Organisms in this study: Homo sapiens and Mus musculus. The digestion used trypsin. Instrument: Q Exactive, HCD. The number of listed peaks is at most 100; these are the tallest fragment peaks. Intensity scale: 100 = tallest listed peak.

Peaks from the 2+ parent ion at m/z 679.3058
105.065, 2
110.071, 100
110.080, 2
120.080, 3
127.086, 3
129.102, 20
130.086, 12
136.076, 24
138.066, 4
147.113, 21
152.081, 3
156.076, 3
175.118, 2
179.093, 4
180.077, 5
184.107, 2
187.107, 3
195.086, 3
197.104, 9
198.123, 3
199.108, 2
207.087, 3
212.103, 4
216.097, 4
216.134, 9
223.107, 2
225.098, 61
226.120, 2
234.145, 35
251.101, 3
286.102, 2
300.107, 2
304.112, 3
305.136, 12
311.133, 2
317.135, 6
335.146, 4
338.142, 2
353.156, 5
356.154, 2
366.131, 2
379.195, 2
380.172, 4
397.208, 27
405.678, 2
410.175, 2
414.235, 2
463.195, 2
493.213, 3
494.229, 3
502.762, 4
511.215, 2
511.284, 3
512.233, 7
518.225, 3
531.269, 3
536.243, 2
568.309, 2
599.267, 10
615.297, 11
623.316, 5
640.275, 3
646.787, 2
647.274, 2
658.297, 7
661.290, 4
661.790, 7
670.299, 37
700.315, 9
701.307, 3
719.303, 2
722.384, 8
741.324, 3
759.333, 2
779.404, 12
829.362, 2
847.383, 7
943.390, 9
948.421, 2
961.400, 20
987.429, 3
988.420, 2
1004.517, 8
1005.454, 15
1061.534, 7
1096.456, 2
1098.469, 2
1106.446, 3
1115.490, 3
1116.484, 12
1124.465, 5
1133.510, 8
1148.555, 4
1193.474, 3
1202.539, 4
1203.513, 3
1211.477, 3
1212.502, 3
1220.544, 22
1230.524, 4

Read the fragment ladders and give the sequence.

Precursor m/z 679.3058, charge 2+, neutral mass 1356.597 Da.

Stepping through the y ions from the C-terminus, beginning from water plus a proton (19.018):
y1 147.113: +128.095 = K
y2 234.145: +87.032 = S
y3 397.208: +163.063 = Y
y4 512.233: +115.025 = D
y5 599.267: +87.034 = S
y6 700.315: +101.048 = T
y7 847.383: +147.068 = F
y9 1005.454: +158.071 = a gap (could be A + S, or G + T, in either order)
y10 1133.510: +128.056 = Q
y11 1220.544: +87.034 = S
From the final y ion to the whole peptide (MH+): 137.06 = H

The b-ion series, read from the N-terminus, with a start of 1.007 (one proton):
b2 225.098: +224.091 = a gap (could be H + S, in either order)
b3 353.156: +128.058 = Q
b4 410.175: +57.019 = G
b6 658.297: +248.122 = a gap (could be F + T, in either order)
b 961.400: +303.103 = an unread stretch
b 1124.465: +163.065 = Y
Spacing between the final b ion and MH+ minus water: 215.13 = a gap (could be K + S, in either order)

b 410.175 plus y 847.383 differs from the neutral mass plus two protons by 101.05 = T

So the match is HSQGTFTSDYSK, and its mass works out to 1356.595 Da.

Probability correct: 99%
Fragment matches: 147.113 y1 | 234.145 y2 | 397.208 y3 | 512.233 y4 | 599.267 y5 | 700.315 y6 | 847.383 y7 | 1005.454 y9 | 1133.510 y10 | 1220.544 y11 | 225.098 b2 | 353.156 b3 | 410.175 b4 | 658.297 b6 | 380.172 b7²⁺ | 961.400 b9 | 1124.465 b10 | 129.102 y1-H2O | 130.086 y1-NH3 | 216.134 y2-H2O | 379.195 y3-H2O | 494.229 y4-H2O | 988.420 y9-NH3 | 1115.490 y10-H2O | 1116.484 y10-NH3 | 1202.539 y11-H2O | 1203.513 y11-NH3 | 207.087 b2-H2O | 335.146 b3-H2O | 493.213 b5-H2O | 741.324 b7-H2O | 943.390 b9-H2O | 1106.446 b10-H2O | 1193.474 b11-H2O | 197.104 a2 | 670.299 precursor-H2O²⁺ | 216.097 SQ internal | 223.107 YS-CO internal | 251.101 YS internal | 286.102 TSD-H2O internal | 304.112 TSD internal | 366.131 SDY internal | 110.071 H immonium | 120.080 F immonium | 136.076 Y immonium